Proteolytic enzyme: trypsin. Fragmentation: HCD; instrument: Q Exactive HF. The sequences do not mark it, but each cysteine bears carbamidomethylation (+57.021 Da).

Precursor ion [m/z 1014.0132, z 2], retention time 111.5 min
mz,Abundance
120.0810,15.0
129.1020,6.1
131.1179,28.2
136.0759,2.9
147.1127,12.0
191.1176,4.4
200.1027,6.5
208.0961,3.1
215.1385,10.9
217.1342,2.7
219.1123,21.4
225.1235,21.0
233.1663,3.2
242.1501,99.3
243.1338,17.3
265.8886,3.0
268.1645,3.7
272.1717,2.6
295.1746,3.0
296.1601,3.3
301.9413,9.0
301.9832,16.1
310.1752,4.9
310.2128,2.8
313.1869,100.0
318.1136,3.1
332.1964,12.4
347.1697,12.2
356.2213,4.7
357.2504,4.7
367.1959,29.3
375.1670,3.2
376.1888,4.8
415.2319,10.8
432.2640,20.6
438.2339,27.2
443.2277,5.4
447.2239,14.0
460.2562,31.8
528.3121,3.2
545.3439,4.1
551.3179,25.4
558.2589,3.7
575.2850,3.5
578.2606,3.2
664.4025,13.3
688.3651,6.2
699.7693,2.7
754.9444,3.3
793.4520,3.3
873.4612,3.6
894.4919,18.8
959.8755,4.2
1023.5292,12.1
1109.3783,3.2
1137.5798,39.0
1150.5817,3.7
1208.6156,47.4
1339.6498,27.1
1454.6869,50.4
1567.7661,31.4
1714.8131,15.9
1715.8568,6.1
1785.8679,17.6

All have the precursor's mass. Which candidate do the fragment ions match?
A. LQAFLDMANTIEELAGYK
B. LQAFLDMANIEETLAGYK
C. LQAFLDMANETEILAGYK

Result: C, LQAFLDMANETEILAGYK.

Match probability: 99%
What each peak is:
  120.0810 imm(F)
  129.1020 y1-H2O
  136.0759 imm(Y)
  147.1127 y1
  191.1176 int AF-CO
  200.1027 int QA
  215.1385 int EI-CO
  219.1123 int AF
  225.1235 b2-NH3
  242.1501 b2
  243.1338 int EI
  295.1746 b3-H2O
  296.1601 b3-NH3
  310.1752 y2
  313.1869 b3
  318.1136 int DMA
  332.1964 int AFL
  347.1697 int QAF
  367.1959 y3
  376.1888 int FLD
  438.2339 y4
  443.2277 b4-NH3
  447.2239 int AFLD
  460.2562 b4
  551.3179 y5
  664.4025 y6
  688.3651 b6
  793.4520 y7
  894.4919 y8
  1023.5292 y9
  1137.5798 y10
  1208.6156 y11
  1339.6498 y12
  1454.6869 y13
  1567.7661 y14
  1785.8679 y16